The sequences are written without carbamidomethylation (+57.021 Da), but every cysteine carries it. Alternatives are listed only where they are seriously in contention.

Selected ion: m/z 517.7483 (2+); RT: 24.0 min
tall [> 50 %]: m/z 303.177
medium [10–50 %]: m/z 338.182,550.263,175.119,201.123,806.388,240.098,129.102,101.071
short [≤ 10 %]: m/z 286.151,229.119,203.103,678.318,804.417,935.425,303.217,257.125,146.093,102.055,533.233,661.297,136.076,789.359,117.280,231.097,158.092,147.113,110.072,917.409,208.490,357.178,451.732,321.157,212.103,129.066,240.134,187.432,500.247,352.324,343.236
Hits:
1. VEQQPDYR: 99%
Modifications: none
Theoretical neutral mass: 1033.4829 Da
Error: -0.8 ppm
Bonds covered: 6 of 7
Neutral mass: 1033.482 Da
Peaks accounted for: 101.071: Q immonium | 102.055: E immonium | 136.076: Y immonium | 158.092: y1-NH3 | 175.119: y1 | 201.123: a2 | 229.119: b2 | 257.125: int. QQ | 321.157: y2-NH3 | 338.182: y2 | 357.178: b3 | 533.233: y4-NH3 | 550.263: y4 | 661.297: y5-NH3 | 678.318: y5 | 789.359: y6-NH3 | 806.388: y6 | 917.409: y7-H2O | 935.425: y7

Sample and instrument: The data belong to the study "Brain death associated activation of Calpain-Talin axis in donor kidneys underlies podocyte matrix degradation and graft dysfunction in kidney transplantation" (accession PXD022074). In terms of species, the sample is from Homo sapiens. Conditions of this sample: run type: fraction series; material: kidney cortex biopsy, pooled; fraction: gel slice 04. The digestion used trypsin. For these measurements the instrument was Q Exactive HF.